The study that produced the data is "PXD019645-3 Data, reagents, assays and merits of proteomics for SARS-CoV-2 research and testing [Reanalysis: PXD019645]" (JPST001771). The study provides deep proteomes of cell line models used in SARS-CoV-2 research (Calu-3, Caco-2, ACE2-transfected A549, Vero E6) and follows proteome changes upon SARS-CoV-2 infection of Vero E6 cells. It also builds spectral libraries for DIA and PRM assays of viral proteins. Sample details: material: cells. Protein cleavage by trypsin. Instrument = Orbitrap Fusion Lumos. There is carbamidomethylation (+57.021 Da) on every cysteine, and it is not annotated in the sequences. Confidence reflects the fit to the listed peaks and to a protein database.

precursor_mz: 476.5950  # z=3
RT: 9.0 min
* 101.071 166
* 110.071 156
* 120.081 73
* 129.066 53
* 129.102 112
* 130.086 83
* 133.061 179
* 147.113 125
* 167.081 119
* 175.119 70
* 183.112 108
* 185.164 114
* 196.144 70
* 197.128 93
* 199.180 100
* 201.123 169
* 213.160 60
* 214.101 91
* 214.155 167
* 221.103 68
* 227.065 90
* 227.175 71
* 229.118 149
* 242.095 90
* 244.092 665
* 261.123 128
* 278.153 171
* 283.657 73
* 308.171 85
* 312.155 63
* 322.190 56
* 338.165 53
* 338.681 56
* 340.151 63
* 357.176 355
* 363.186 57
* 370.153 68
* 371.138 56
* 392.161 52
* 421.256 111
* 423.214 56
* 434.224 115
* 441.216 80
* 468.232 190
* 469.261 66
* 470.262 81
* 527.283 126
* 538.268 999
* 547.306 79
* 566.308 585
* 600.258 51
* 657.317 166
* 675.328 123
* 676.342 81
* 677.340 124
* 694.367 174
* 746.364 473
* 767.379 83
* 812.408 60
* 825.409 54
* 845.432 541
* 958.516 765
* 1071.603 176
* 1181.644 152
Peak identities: y1 = 147.11, y2 = 278.15, y3 = 441.22, y4 = 538.27, y5 = 675.33, y5++ = 338.17, y6 = 746.36, y7 = 845.43, y8 = 958.52, y9 = 1071.60, b2 = 229.12, b3 = 357.18, b4 = 470.26, y1-H2O = 129.10, y1-NH3 = 130.09, y2-NH3 = 261.12, b3-NH3 = 340.15, a2 = 201.12, internal-LV-CO = 185.16, internal-IL-CO = 199.18, internal-LV = 213.16, internal-IL = 227.18, internal-DQ = 244.09, internal-VAH = 308.17, internal-PYM = 392.16, internal-LVAH = 421.26, immonium Q = 101.07, immonium H = 110.07
Best match: IDQILVAHPYMK (confidence 99%)
Modifications: none | Error: -0.8 ppm | Matched intensity: 62% | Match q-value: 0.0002